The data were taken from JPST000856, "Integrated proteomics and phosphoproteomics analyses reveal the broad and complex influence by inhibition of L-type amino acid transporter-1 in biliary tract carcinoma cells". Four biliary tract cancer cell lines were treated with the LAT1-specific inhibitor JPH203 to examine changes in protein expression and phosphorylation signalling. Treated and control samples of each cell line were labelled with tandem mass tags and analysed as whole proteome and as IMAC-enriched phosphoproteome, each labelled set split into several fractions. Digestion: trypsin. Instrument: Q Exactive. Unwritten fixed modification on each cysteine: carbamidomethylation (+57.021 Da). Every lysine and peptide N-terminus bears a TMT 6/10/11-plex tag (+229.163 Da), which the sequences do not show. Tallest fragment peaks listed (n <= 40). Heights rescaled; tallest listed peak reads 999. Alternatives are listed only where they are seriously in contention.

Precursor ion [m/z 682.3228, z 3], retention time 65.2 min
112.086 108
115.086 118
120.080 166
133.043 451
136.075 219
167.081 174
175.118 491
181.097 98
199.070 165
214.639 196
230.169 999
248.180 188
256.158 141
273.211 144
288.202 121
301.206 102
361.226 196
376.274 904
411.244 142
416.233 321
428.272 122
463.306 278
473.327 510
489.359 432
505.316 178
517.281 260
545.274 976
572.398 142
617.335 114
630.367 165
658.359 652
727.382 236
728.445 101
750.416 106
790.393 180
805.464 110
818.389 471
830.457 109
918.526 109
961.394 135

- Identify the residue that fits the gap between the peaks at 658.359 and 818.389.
  Taking the difference yields 160.030, in agreement with cysteine (C) with carbamidomethylation, residue mass 160.031.

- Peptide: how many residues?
  Residue count: 15.

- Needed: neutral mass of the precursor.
  Neutral mass: 2043.947 Da; formula: (m/z − 1.00728) × 3.

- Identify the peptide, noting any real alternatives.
  ADEICIAGS(ph)PLT(ph)PRR
P(correct): 0.99

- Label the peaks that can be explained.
  112.09,R-NH3 immonium
133.04,C(cam) immonium
175.12,y1
214.64,y3++
230.17,whole tag
256.16,y4-H3PO4++
273.21,a1
301.21,b1
361.23,y6-H3PO4++
411.24,y3-NH3
416.23,b2
428.27,y3
517.28,a3
545.27,b3
630.37,a4
658.36,b4
790.39,a5
818.39,b5

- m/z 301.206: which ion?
  m/z 301.206 represents b1, namely the first residue (A), charge 1+.

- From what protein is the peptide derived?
  Retinoblastoma-like protein 2 (RBL2, Q08999), residues 631 to 645.